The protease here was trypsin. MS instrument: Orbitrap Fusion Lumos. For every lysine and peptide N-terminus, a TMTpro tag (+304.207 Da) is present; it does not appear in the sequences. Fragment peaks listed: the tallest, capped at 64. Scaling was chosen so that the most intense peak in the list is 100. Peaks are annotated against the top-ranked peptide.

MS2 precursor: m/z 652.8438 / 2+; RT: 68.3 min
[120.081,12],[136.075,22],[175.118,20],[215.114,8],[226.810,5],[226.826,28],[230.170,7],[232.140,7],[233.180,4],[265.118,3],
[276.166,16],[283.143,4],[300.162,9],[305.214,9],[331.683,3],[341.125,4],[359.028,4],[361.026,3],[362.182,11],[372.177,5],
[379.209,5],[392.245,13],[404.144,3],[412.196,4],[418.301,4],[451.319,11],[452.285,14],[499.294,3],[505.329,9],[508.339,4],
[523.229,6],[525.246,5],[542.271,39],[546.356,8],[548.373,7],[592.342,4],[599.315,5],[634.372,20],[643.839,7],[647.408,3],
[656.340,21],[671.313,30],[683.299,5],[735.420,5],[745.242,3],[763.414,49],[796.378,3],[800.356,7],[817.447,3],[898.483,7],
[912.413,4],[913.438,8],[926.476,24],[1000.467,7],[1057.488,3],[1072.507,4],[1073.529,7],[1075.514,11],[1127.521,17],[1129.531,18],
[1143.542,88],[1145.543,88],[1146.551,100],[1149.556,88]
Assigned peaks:
175.118,y1
232.140,y2
379.209,y3
542.271,y4
671.313,y5
800.356,y6
913.438,y7
392.245,b1
505.329,b2
634.372,b3
763.414,b4
926.476,b5
215.114,y2-NH3
362.182,y3-NH3
525.246,y4-NH3
735.420,a4
898.483,a5
643.839,precursor-H2O^2+
372.177,int. LEQ(deam)
120.081,immonium F
136.075,immonium Y
305.214,whole tag
Peptide call: SLEQ(deam)YFGR
Confidence: 99%
Other contenders: nothing close
Formula: C53[13C]7H90N12[15N]2O18
Cleavages seen: 7 of 7
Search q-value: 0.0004
Neutral mass: 1303.673 Da
Residues whose order the peaks leave open: none